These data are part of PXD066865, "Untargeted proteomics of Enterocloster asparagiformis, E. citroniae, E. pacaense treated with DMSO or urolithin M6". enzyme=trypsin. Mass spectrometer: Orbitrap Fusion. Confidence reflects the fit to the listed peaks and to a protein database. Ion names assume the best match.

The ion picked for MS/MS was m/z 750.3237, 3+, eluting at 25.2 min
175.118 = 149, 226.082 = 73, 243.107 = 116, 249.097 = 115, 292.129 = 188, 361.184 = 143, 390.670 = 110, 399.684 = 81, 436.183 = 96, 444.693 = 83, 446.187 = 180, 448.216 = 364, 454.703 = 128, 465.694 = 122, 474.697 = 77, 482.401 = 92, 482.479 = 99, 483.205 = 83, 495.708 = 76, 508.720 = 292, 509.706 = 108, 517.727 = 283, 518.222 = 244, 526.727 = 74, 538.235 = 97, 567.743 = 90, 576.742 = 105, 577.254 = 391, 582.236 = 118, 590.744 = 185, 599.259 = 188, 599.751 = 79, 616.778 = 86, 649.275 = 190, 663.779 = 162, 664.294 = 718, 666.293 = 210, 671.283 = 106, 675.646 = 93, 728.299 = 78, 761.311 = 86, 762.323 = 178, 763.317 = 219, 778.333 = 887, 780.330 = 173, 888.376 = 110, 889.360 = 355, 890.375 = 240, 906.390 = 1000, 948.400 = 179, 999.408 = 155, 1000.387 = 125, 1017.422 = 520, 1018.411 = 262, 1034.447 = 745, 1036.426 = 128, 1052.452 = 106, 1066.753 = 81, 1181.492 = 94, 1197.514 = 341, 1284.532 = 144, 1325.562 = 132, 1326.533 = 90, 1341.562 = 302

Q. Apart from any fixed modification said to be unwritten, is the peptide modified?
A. Negative.

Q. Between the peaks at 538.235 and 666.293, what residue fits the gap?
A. Difference 128.058, in line with glutamine (Q) (residue mass 128.059).

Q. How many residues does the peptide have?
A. Number of residues: 21.

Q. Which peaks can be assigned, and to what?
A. 175.12 is y1; 361.18 is y3; 448.22 is y4; 577.25 is y5; 664.29 is y6; 778.33 is y7; 906.39 is y8; 1034.45 is y9; 517.73 is y9++; 1197.51 is y10; 599.26 is y10++; 1284.53 is y11; 1341.56 is y12; 671.28 is y12++; 538.24 is b6; 666.29 is b7; 780.33 is b8; 390.67 is b8++; 454.70 is b9++; 483.21 is b10++; 1052.45 is b11; 526.73 is b11++; 761.31 is y7-NH3; 888.38 is y8-H2O; 889.36 is y8-NH3; 444.69 is y8-H2O++; 1017.42 is y9-NH3; 508.72 is y9-H2O++; 590.74 is y10-NH3++; 249.10 is b2-NH3; 649.28 is b7-NH3; 762.32 is b8-H2O; 763.32 is b8-NH3; 890.38 is b9-H2O; 446.19 is b9-NH3++; 948.40 is b10-NH3; 474.70 is b10-NH3++; 518.22 is b11-NH3++; 599.75 is b12-NH3++; 1325.56 is b13-H2O; 1326.53 is b13-NH3; 663.78 is b13-NH3++; 243.11 is internal-QN; 292.13 is internal-YQ; 436.18 is internal-QGSY

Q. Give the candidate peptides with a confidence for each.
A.
1) QHTGGGQNQGSYQQNSESGER, 99%

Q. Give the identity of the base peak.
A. Assignment for m/z 906.390: y8, i.e. the last 8 residues (QNSESGER), charge 1+.

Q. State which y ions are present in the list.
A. y1, y3, y4, y5, y6, y7, y8, y9, y10, y11 and y12.

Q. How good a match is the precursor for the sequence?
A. Since the calculated m/z is 750.3236, the error works out to +0.2 ppm.

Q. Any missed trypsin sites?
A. No.